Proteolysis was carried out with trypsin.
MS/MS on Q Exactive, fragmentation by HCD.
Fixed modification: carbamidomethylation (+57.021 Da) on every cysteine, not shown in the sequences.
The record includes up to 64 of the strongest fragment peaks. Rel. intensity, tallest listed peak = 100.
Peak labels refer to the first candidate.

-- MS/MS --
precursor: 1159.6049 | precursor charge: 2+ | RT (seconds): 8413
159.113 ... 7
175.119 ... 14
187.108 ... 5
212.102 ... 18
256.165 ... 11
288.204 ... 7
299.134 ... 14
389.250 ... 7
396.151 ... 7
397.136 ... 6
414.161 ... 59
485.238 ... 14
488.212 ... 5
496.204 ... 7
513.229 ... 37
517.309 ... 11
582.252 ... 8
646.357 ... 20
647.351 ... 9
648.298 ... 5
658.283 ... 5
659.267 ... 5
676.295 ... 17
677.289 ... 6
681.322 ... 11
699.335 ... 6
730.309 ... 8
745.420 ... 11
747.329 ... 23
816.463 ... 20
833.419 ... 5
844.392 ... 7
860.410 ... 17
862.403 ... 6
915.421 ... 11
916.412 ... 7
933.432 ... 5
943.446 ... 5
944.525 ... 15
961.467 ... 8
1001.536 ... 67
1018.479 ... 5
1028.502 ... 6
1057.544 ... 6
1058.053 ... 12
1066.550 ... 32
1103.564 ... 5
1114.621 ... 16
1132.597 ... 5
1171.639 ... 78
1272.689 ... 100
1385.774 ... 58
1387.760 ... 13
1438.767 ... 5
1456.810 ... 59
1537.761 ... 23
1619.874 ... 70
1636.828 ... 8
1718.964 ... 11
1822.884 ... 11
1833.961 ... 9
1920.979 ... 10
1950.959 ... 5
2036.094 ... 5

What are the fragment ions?
159.113 a2
175.119 y1
187.108 b2
212.102 internal PN
256.165 a3
288.204 y2
299.134 internal PNS
389.250 y3
414.161 internal PNSD
485.238 b5
513.229 internal PNSDV
517.309 y4
582.252 b6-H2O
646.357 y5
676.295 internal PNSDVY
681.322 b7-H2O
699.335 b7
745.420 y6
816.463 y7
844.392 b8-H2O
862.403 b8
915.421 b9-H2O
916.412 b9-NH3
933.432 b9
944.525 y8
1001.536 y9
1028.502 b10-H2O
1057.544 y20-H2O++
1058.053 y20-NH3++
1066.550 y20++
1114.621 y10
1171.639 y11
1272.689 y12
1385.774 y13
1456.810 y14
1619.874 y15
1718.964 y16
1833.961 y17
1920.979 y18

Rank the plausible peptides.
- SVPNSDVYALTGLGQAVEQTLR, very strong, 99%

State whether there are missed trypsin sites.
No site was missed.

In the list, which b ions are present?
b2, b5, b7, b8 and b9.

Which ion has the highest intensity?
m/z 1272.689 represents y12, namely the last 12 residues (TGLGQAVEQTLR), charge 1+.